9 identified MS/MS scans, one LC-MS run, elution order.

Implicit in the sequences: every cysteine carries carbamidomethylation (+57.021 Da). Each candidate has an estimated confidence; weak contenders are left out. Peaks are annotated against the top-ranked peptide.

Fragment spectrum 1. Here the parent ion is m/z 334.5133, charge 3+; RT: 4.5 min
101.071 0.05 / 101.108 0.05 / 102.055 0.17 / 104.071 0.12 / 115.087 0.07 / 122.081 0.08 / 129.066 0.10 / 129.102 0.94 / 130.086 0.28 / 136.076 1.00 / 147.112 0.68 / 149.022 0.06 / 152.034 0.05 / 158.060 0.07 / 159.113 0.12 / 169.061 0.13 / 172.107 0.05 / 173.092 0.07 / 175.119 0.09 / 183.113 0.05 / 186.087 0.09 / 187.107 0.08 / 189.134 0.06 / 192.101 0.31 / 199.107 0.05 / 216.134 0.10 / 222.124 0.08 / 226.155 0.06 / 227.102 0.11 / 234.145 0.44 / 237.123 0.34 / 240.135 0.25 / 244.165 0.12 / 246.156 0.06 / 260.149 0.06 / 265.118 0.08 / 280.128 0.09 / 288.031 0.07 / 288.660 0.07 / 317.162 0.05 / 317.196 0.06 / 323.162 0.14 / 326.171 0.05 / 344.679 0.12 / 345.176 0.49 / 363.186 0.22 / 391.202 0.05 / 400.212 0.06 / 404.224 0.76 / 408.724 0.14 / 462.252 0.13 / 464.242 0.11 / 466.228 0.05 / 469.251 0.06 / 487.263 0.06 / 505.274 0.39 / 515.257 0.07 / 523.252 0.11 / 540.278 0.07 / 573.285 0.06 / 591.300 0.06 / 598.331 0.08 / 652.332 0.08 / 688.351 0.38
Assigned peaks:
147.112,y1 +K
234.145,y2 +S
363.186,y3 +E
462.252,y4 +V
591.300,y5 +E
688.351,y6 +P
344.679,y6++
408.724,y7++ +K
186.087,b2 +GQ
540.278,b5 +KPE
129.102,y1-H2O
130.086,y1-NH3
216.134,y2-H2O
345.176,y3-H2O
173.092,y3-H2O++
573.285,y5-H2O
400.212,y7-NH3++
464.242,y8-NH3++
169.061,b2-NH3
523.252,b5-NH3
326.171,int(PEV)
101.071,imm. Q
101.108,imm. K
102.055,imm. E
Candidate: GQKPEVESK [99%]

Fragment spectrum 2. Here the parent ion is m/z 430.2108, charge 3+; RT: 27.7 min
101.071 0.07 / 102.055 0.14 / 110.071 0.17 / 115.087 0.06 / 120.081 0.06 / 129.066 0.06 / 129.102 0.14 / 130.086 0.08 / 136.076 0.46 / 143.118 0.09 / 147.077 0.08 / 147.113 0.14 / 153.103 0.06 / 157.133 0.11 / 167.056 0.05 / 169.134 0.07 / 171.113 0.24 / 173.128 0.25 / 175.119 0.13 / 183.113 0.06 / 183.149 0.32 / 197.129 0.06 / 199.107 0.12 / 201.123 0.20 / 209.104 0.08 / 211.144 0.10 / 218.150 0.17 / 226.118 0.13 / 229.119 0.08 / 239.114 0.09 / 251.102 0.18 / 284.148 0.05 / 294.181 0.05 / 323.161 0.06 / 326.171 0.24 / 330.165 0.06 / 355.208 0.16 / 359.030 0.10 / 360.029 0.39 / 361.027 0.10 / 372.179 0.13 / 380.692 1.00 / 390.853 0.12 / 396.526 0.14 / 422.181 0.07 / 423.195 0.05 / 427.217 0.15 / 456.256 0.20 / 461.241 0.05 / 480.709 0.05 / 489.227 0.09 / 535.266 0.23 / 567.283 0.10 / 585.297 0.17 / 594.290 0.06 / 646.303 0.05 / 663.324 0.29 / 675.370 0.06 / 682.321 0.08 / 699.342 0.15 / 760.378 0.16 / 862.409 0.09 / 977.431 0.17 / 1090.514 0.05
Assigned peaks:
147.113,y1 +K
218.150,y2 +A
355.208,y3 +H
456.256,y4 +T
585.297,y5 +E
699.342,y6 +N
862.409,y7 +Y
977.431,y8 +D
1090.514,y9 +L
594.290,y10++ +P
396.526,y10+++
199.107,b2 +TP
427.217,b4 +LD
129.102,y1-H2O
130.086,y1-NH3
201.123,y2-NH3
567.283,y5-H2O
284.148,y5-H2O++
682.321,y6-NH3
423.195,y7-NH3++
480.709,y8-NH3++
294.181,b3-H2O
171.113,a2
326.171,int(PLD)
102.055,imm. E
110.071,imm. H
136.076,imm. Y
Candidate: TPLDYNETHAK [99%]

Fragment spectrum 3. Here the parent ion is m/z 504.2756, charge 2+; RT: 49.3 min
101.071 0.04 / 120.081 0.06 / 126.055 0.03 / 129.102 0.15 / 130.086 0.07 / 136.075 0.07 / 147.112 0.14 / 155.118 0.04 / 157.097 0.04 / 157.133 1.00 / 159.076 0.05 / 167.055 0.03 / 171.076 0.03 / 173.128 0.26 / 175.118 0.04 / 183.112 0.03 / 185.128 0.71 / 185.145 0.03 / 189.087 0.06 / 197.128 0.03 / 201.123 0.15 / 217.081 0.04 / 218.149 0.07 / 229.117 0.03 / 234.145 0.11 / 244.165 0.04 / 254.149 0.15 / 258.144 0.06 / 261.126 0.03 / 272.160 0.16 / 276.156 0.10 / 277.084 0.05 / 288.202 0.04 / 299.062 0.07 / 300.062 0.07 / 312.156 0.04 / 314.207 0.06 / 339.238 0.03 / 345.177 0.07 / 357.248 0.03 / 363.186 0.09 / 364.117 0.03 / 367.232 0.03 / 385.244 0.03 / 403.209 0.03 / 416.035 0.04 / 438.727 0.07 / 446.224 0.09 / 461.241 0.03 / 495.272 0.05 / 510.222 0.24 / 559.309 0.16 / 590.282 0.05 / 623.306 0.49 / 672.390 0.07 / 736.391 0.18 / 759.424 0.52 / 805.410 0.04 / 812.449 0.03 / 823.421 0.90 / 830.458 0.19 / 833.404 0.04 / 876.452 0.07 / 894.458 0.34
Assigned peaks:
147.112,y1 +K
234.145,y2 +S
363.186,y3 +E
510.222,y4 +M(+15.99)
623.306,y5 +L
312.156,y5++
736.391,y6 +L
823.421,y7 +S
894.458,y8 +A
185.128,b2 +LA
272.160,b3 +S
385.244,b4 +L
129.102,y1-H2O
130.086,y1-NH3
345.177,y3-H2O
446.224,y4-CH4SO
559.309,y5-CH4SO
672.390,y6-CH4SO
759.424,y7-CH4SO
805.410,y7-H2O
403.209,y7-H2O++
830.458,y8-CH4SO
876.452,y8-H2O
438.727,y8-H2O++
254.149,b3-H2O
367.232,b4-H2O
157.133,a2
244.165,a3
357.248,a4
495.272,prec-H2O++
159.076,int(AS)
173.128,int(SL-CO)
183.112,int(SL-H2O)
189.087,int(ES-CO)
201.123,int(SL)
217.081,int(ES)
261.126,int(LM(+15.99))
277.084,int(M(+15.99)E)
314.207,int(SLL)
364.117,int(M(+15.99)ES)
461.241,int(SLLM(+15.99))
Candidate: LASLLM(+15.99)ESK [99%]

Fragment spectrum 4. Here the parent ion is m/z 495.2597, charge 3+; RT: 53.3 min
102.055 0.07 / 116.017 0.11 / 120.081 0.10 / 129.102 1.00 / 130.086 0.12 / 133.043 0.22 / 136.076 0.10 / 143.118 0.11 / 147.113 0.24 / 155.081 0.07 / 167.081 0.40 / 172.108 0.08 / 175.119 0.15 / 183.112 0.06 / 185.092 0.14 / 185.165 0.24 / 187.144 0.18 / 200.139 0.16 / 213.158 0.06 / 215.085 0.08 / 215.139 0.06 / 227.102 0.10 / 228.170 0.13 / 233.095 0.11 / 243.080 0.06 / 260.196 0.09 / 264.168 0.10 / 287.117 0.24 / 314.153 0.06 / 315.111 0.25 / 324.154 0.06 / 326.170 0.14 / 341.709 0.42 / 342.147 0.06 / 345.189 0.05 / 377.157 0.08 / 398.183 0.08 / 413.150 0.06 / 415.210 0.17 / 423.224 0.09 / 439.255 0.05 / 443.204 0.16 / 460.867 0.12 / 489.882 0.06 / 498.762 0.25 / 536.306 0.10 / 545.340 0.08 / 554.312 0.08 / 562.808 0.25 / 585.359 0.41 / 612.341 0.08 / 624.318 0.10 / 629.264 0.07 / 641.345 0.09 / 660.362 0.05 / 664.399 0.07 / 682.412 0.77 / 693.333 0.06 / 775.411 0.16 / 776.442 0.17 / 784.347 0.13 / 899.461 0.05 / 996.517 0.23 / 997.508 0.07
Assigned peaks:
147.113,y1 +K
260.196,y2 +L
585.359,y5 +PEV
682.412,y6 +P
341.709,y6++
899.461,y8 +GC
996.517,y9 +P
498.762,y9++
562.808,y10++ +K
612.341,y11++ +V
129.102,y1-H2O
130.086,y1-NH3
664.399,y6-H2O
243.080,b2-H2O
342.147,b3-H2O
624.318,b6-H2O
784.347,b7-H2O
102.055,a1
233.095,a2
315.111,int(PGC)
324.154,int(PPE)
326.170,int(PEV)
423.224,int(PPEV)
439.255,int(PEVL)
443.204,int(KPGC)
536.306,int(PPEVL)
133.043,imm. C(cam)
Candidate: EMVKPGCPPEVLK [99%]

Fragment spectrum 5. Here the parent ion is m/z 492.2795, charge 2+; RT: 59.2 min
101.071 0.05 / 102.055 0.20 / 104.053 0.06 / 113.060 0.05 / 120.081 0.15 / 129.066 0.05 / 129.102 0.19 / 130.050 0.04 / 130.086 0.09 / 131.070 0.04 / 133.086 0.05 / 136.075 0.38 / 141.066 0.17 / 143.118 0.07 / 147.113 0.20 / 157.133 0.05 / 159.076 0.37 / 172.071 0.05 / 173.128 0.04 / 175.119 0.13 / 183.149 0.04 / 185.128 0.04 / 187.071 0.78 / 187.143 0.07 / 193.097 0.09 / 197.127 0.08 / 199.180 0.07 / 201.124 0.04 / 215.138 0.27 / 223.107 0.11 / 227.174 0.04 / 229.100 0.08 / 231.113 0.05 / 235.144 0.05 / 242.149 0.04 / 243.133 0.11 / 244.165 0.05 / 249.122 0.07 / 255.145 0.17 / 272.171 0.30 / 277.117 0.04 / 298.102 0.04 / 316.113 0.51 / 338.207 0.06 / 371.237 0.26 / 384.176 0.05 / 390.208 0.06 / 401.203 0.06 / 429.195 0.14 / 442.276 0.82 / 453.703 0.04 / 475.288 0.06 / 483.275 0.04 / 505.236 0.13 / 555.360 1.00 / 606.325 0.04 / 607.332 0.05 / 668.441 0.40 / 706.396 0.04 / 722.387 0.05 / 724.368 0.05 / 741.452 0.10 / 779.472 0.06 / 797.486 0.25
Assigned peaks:
175.119,y1 +R
272.171,y2 +P
371.237,y3 +V
442.276,y4 +A
555.360,y5 +L
668.441,y6 +I
797.486,y7 +E
187.071,b2 +GE
316.113,b3 +E
429.195,b4 +I
255.145,y2-NH3
779.472,y7-H2O
298.102,b3-H2O
159.076,a2
401.203,a4
483.275,prec-H2O++
157.133,int(LA-CO)
185.128,int(LA)
197.127,int(VP)
199.180,int(IL-CO)
215.138,int(EI-CO)
227.174,int(IL)
243.133,int(EI)
102.055,imm. E
Candidate: GEEILAVPR [99%]

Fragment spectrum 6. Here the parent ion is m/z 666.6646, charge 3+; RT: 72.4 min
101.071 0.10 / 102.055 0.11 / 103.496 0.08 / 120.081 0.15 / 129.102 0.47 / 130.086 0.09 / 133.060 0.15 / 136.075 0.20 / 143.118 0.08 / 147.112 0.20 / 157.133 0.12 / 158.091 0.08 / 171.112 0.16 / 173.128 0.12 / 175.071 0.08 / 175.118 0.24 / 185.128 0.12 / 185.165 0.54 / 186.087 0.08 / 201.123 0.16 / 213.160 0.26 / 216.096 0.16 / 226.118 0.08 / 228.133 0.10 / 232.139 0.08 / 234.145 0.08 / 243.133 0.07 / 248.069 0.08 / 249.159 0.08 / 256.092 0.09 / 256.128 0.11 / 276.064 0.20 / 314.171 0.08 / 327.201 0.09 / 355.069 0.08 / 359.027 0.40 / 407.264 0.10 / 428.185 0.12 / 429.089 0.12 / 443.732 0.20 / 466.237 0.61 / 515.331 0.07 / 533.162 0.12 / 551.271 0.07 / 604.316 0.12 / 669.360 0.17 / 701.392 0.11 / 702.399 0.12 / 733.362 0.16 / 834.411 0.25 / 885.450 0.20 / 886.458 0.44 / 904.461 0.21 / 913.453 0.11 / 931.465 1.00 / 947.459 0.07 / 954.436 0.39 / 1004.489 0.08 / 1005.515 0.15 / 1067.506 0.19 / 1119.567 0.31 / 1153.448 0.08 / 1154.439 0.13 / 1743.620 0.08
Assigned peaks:
175.118,y1 +R
604.316,y5
733.362,y6 +E
834.411,y7 +T
931.465,y8 +P
466.237,y8++
669.360,y12++
276.064,b2 +DC
533.162,b5 +AGE
428.185,b8++ +KPP
954.436,b9 +V
1067.506,b10 +I
158.091,y1-NH3
913.453,y8-H2O
248.069,a2
407.264,int(PPVI)
102.055,imm. E
Candidate: DCAGEKPPVIPTECVGLR [99%]

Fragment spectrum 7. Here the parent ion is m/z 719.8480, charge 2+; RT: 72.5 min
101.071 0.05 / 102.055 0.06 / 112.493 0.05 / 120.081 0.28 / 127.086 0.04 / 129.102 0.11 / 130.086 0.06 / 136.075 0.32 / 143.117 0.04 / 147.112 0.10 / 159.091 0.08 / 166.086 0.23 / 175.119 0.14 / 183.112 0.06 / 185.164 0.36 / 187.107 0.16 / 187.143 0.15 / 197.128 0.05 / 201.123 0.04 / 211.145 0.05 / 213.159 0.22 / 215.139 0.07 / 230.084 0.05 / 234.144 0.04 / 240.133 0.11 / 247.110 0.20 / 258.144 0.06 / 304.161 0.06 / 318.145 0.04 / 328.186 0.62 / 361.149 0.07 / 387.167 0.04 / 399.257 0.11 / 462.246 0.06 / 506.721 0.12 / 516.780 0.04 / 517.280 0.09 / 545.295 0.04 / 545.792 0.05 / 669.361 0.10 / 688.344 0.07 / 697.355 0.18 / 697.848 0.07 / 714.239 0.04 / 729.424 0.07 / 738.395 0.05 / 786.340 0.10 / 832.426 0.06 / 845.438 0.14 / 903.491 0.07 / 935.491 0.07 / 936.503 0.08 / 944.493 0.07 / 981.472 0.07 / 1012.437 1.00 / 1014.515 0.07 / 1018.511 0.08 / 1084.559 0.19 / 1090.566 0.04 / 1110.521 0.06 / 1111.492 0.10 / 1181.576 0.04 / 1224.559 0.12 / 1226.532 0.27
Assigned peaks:
175.119,y1 +R
786.340,y6
1012.437,y8 +PE
506.721,y8++
1226.532,y10 +DV
213.159,b2 +LV
328.186,b3 +D
185.164,a2
197.128,int(VP)
102.055,imm. E
136.075,imm. Y
Candidate: LVDVPEMEYTSR [90%]
Further peaks fit a co-eluting peptide: TLNENEYIGMVR (2+, m/z 719.85): b2 215.139, y4 462.246, y6 738.395, y8 981.472, y9 1110.521, y10 1224.559

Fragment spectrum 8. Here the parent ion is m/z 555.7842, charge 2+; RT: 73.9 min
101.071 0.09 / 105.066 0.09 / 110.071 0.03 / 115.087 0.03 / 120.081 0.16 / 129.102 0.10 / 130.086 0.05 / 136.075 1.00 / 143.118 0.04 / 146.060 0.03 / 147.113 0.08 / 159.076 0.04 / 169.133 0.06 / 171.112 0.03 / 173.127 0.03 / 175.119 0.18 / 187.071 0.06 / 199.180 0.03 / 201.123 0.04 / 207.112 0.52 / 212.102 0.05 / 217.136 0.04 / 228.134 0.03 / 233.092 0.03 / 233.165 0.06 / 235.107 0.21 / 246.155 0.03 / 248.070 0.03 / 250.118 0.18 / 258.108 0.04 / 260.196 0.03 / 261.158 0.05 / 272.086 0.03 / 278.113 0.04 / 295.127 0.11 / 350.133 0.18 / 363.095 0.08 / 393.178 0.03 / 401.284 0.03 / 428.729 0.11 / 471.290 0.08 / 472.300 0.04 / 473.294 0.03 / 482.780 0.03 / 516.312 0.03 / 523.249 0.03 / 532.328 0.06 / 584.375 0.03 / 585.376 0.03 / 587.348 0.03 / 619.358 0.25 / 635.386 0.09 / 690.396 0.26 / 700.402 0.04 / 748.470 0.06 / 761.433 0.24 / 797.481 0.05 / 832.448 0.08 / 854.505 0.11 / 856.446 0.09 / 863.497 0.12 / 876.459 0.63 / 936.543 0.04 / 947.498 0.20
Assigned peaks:
175.119,y1 +R
401.284,y3 +LL
532.328,y4 +M
619.358,y5 +S
690.396,y6 +A
761.433,y7 +A
876.459,y8 +D
947.498,y9 +A
235.107,b2 +YA
350.133,b3 +D
207.112,a2
159.076,int(AS)
187.071,int(AD)
258.108,int(ADA)
136.075,imm. Y
Candidate: YADAASMLLR [99%]

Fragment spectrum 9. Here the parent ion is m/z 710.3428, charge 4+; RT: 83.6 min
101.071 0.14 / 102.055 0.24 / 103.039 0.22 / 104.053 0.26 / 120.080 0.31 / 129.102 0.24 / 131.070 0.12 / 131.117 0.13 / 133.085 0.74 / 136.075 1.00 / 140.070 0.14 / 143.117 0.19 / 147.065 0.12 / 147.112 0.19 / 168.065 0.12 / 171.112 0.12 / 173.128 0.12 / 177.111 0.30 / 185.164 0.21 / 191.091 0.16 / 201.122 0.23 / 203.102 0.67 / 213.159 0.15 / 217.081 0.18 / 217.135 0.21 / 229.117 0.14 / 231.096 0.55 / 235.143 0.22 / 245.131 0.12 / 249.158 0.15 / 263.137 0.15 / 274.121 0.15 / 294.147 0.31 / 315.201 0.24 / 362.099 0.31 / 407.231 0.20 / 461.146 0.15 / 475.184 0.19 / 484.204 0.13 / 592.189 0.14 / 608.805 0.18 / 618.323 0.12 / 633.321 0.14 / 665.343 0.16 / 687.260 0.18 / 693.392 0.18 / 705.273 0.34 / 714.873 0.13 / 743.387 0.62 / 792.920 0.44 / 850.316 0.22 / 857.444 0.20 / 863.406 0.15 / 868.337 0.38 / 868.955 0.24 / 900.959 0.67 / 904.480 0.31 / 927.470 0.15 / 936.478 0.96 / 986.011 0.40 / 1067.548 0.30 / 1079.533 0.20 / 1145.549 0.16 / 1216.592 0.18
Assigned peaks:
147.112,y1 +K
294.147,y2 +M(+15.99)
407.231,y3 +I
1079.533,y9
1216.592,y10 +H
608.805,y10++
665.343,y11++ +L
714.873,y12++ +V
743.387,y13++ +G
792.920,y14++ +V
857.444,y15++ +E
900.959,y16++ +S
936.478,y17++ +A
986.011,y18++ +V
1067.548,y19++ +Y
231.096,b2 +TE
461.146,b4 +DD
592.189,b5 +M
705.273,b6 +L
868.337,b7 +Y
129.102,y1-H2O
868.955,y16-CH4SO++
904.480,y17-CH4SO++
927.470,y17-H2O++
687.260,b6-H2O
203.102,a2
143.117,int(VA-CO)
171.112,int(VA)
185.164,int(VL-CO)
201.122,int(EV-CO)
213.159,int(VL)
217.081,int(SE)
217.135,int(ML-CO)
229.117,int(EV)
235.143,int(YV-CO)
245.131,int(ML)
263.137,int(YV)
362.099,int(DDM)
475.184,int(DDML)
102.055,imm. E
104.053,imm. M
136.075,imm. Y
Candidate: TEDDMLYVASEVGVLHSNEDKVIM(+15.99)K [99%]

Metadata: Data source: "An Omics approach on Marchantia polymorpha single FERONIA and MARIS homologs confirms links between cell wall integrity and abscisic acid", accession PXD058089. Sample organism: Marchantia polymorpha. The sample: run type: fraction series; material: thallus with rhizoids; pooled conditions: Tak-1, Tak-2, Mpfer-1, Mpmri-1; extract: strong cation exchange fractionation; fraction: SCX fraction 6. The protease used was trypsin. Which instrument and fragmentation? Q Exactive Plus and HCD.